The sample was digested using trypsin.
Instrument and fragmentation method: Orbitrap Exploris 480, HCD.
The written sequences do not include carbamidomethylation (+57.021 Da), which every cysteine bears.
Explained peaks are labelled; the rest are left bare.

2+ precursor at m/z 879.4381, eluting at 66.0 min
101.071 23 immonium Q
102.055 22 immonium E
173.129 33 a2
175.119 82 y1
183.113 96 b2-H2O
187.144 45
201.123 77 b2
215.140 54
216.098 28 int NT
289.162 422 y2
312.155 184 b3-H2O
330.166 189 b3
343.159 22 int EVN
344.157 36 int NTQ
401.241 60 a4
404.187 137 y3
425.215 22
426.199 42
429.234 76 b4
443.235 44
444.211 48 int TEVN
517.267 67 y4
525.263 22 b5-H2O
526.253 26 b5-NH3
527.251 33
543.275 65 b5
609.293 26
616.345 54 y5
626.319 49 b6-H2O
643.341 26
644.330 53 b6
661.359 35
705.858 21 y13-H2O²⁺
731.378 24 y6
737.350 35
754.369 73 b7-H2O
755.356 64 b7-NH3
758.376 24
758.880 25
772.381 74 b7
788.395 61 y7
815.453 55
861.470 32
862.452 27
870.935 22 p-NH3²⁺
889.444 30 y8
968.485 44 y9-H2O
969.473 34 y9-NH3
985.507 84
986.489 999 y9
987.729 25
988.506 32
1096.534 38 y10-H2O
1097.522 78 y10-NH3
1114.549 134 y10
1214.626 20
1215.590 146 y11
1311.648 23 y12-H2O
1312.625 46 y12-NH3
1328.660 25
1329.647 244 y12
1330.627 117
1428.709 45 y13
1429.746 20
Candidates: {"VTEVNTQPTGDVLN[Deamidated]NR": 0.98}
Mods: deamidation on N14; Precursor mass error: +1.4 ppm; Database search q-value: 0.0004; Neutral mass: 1756.862 Da; Residues the ladder does not order: V1-T2